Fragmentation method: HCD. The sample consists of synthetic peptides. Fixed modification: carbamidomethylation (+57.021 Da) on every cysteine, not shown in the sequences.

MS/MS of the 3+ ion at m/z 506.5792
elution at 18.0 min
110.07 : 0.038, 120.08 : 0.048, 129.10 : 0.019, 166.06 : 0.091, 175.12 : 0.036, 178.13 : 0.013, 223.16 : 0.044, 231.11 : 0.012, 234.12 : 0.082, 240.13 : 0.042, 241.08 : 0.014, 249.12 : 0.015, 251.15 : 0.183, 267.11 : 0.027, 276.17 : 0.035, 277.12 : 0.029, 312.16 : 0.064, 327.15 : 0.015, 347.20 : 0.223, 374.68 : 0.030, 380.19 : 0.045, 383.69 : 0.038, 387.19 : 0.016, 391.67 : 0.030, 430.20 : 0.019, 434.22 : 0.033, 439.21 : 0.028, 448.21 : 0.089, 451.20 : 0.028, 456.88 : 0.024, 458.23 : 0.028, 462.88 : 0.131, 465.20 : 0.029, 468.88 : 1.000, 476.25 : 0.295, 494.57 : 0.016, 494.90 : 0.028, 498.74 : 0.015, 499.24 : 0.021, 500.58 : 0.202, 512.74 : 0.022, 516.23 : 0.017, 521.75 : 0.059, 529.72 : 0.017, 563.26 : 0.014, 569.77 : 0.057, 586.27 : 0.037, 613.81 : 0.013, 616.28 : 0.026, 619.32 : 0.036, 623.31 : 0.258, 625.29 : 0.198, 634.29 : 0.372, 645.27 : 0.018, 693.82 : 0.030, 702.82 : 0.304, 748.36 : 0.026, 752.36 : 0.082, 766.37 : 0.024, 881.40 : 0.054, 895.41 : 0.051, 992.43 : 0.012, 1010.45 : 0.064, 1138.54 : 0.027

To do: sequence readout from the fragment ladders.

The precursor ion (m/z 506.5792, charge 3+) has a neutral mass of 1516.716 Da.

Take water plus a proton (19.018) as the start and read the y series from the C-terminus:
y1 175.12: +156.10 = R
y2 276.17: +101.05 = T
y3 347.20: +71.03 = A
y4 476.25: +129.05 = E
y5 623.31: +147.06 = F
y6 752.36: +129.05 = E
y7 881.40: +129.04 = E
y8 1010.45: +129.05 = E
y9 1138.54: +128.09 = K
Step from the final y ion to the whole peptide (MH+): 379.18 = a stretch that the mass alone does not identify

Take a proton (1.007) as the start and read the b series from the N-terminus:
b2 251.15: +250.14 = possibly H + L/I (order not shown)
b3 380.19: +129.04 = E
b 766.37: +386.18 = a stretch that the mass alone does not identify
b 895.41: +129.04 = E

The steps fix [250.14]EKEEEFEATR, where a mass stands for residues that they leave open.

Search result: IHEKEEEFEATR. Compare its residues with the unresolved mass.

IH accounts for the 250.14 gap (calc. 250.143).
Whole peptide: calculated 1516.716 Da, measured 1516.716.

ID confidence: 99%
Matched peaks: 468.88 [y11^3]; 634.29 [y10^2]; 702.82 [y11^2]; 476.25 [y4]; 623.31 [y5]; 347.20 [y3]; 500.58 [precursor-18^3]; 625.29 [y10-18^2]; 251.15 [b2]; 448.21 [b7^2]; 752.36 [y6]; 312.16 [y5^2]; 1010.45 [y8]; 521.75 [b8^2]; 569.77 [y9^2]; 881.40 [y7]; 895.41 [b7]; 120.08 [imm(F)]; 380.19 [b3]; 223.16 [a2]; 110.07 [imm(H)]; 383.69 [b6^2]; 586.27 [b9^2]; 619.32 [b5-18]; 175.12 [y1]; 276.17 [y2]; 374.68 [b6-18^2]; 693.82 [y11-18^2]; 277.12 [int EF]; 458.23 [y4-18]; 439.21 [b7-18^2]; 267.11 [int HE]; 1138.54 [y9]; 748.36 [b6-18]; 766.37 [b6]; 512.74 [b8-18^2]; 516.23 [int EKEE]; 387.19 [int EKE]; 249.12 [int EF-28]; 992.43 [y8-18]